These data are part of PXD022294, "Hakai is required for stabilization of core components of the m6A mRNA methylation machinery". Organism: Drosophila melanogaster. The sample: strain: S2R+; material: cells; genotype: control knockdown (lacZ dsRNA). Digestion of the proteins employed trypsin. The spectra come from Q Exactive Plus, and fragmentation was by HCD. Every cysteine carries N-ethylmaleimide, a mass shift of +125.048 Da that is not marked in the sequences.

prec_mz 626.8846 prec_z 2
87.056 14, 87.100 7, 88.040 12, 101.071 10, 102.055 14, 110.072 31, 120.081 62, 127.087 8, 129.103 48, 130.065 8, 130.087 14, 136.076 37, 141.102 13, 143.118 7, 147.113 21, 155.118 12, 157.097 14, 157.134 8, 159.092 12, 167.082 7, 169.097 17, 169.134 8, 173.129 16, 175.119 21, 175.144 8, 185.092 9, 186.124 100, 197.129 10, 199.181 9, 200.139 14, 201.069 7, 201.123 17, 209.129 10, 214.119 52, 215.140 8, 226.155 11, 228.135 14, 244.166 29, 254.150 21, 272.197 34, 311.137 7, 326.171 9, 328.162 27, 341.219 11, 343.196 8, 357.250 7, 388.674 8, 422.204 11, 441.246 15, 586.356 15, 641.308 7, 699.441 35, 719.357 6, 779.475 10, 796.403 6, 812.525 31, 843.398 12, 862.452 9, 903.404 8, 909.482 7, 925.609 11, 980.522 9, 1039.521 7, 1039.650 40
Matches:
* NVNLILTQLPK (confidence 99%)
Elemental formula: C57H101N15O16
Intensity explained: 46%
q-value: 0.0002
Order taken from the database: N1-V2, T7-Q8
Peak identities:
ion	m/z
y1	147.113
y2	244.166
y3	357.250
y5	586.356
y6	699.441
y7	812.525
y8	925.609
y9	1039.650
b2	214.119
b3	328.162
b4	441.246
y1-H2O	129.103
y1-NH3	130.087
y2-H2O	226.155
y6-H2O++	341.219
b3-NH3	311.137
a1	87.056
a2	186.124
LTQ internal	343.196
imm(Q)	101.071